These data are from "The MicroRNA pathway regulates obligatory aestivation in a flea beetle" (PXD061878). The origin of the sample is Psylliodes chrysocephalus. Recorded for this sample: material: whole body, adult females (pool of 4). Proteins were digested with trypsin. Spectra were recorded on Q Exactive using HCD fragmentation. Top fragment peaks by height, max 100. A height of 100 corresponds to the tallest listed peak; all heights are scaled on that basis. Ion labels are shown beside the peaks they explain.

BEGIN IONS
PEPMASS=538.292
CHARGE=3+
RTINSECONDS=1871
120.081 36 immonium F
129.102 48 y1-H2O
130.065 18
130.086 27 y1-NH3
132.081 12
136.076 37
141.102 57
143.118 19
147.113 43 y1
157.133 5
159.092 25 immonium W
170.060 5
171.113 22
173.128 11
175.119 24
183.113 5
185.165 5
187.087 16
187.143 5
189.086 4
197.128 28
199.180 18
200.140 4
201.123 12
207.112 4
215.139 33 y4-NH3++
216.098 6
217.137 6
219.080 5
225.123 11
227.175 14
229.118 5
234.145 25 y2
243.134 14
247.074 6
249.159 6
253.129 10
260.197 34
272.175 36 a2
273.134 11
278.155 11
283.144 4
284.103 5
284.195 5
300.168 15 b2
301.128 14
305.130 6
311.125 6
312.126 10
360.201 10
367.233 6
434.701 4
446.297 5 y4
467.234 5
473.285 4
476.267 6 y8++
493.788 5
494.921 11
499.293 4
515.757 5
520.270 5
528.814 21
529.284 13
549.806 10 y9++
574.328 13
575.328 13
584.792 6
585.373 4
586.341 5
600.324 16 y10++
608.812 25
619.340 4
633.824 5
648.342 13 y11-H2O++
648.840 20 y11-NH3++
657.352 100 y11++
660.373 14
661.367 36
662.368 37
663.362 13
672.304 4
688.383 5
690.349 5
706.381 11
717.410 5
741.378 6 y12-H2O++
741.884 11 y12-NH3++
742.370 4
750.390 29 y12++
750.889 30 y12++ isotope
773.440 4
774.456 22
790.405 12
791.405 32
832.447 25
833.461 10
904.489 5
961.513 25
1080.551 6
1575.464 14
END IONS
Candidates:
- LWNTFHRPDLVSK [0.99]
Modified residues: none | Theoretical neutral mass: 1611.8522 Da | Explained intensity: 36% | Bonds covered: 8 of 12 | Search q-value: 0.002 | Protein: NADP-dependent oxidoreductase domain-containing protein (PSYICH_LOCUS5853, A0A9P0GD85) | Residues: 81-93 | Taxon: Psylliodes chrysocephalus | Precursor neutral mass: 1611.854 Da